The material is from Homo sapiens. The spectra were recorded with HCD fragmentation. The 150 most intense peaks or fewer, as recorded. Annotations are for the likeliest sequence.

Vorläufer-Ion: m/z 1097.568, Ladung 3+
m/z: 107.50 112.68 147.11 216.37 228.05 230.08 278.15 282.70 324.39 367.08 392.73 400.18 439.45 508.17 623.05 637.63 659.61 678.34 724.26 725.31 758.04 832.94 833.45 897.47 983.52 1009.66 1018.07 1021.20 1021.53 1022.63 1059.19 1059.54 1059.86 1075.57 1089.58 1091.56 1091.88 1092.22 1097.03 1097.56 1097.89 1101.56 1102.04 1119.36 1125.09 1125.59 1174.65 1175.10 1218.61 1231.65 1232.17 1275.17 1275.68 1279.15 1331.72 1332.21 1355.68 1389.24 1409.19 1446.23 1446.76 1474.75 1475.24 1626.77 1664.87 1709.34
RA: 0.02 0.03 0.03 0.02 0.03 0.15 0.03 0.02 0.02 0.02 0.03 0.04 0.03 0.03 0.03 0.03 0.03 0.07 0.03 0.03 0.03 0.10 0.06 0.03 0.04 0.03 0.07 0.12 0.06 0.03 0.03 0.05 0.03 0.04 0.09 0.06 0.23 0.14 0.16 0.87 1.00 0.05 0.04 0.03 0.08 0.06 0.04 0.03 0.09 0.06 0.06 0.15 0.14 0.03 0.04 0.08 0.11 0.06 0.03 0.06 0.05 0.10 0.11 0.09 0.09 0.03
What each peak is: y1 +K 147.11; y10 1089.58; y11 +E 1218.61; y12 +H 1355.68; y12^2 678.34; y15 +PVL 1664.87; y15^2 832.94; y16^2 +E 897.47; y18^2 +KL 1018.07; y19^2 +D 1075.57; y20^2 +V 1125.09; y21^2 +V 1174.65; y22^2 +N 1231.65; y23^2 +S 1275.17; y24^2 +L 1331.72; y25^2 +D 1389.24; y26^2 +N 1446.23; y27^2 +G 1474.75; y28^3 +L 1021.20; b2 +DN 230.08; b4 +LG 400.18; b15 1626.77; b20^2 1101.56; b7-NH3 725.31; precursor-H2O^3 1091.56; precursor-NH3^3 1091.88; precursor^3 1097.56; y15^2 13C 833.45; y28^3 13C 1021.53; precursor-NH3^3 13C 1092.22; precursor^3 13C 1097.89; y20^2 13C 1125.59; y23^2 13C 1275.68; y24^2 13C 1332.21; y27^2 13C 1475.24
Suggested sequence: DNLGNDLSNVVDKLEPVLHEGLETVDNTLK
Confidence: almost certain, 99%
PTMs: none
Intensity explained: 81%
Bond coverage: 17 of 29
Protein match: BPI fold-containing family A member 2 (BPIFA2, Q96DR5)
Residues: 23-52
Taxon: Homo sapiens
Order taken from the database: D1-N2, K13-L14, P16-L18, G21-L29